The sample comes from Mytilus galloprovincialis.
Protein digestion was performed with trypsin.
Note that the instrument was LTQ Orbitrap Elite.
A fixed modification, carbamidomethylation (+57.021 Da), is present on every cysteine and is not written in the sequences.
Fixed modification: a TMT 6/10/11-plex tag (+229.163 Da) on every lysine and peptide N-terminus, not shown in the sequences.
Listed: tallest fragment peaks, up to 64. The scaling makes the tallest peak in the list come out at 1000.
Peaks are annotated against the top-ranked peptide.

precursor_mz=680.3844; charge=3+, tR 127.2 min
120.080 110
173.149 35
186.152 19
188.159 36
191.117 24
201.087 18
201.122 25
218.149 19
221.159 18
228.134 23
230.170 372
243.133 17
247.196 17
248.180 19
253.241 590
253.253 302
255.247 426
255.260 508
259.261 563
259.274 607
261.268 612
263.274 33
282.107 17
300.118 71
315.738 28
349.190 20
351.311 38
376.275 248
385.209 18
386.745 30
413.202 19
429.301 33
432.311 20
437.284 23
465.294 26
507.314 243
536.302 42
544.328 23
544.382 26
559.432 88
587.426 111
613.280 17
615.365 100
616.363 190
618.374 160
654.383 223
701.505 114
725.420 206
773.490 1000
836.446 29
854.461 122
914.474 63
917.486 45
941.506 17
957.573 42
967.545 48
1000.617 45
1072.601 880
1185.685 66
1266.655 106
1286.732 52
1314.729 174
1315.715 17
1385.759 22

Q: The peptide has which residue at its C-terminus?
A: That is lysine (K).

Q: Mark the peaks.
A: 120.080 -> immonium F; 201.087 -> int(EA); 230.170 -> tag ion; 243.133 -> int(IE); 282.107 -> int(DPS-H2O); 300.118 -> int(DPS); 376.275 -> y1; 413.202 -> int(PSDI); 507.314 -> y2; 559.432 -> a1; 587.426 -> b1; 613.280 -> int(PSDIEA); 654.383 -> y3; 725.420 -> y4; 773.490 -> b3; 836.446 -> y5-H2O; 854.461 -> y5; 957.573 -> b5; 967.545 -> y6; 1072.601 -> b6; 1185.685 -> b7; 1266.655 -> y9; 1286.732 -> a8; 1314.729 -> b8; 1385.759 -> b9

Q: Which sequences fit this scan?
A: KADPSDIEAFMK
Reliability: 99%

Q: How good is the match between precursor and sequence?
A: -3.1 ppm, based on a calculated m/z of 680.3865.

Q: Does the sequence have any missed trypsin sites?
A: Missed after K1; count 1.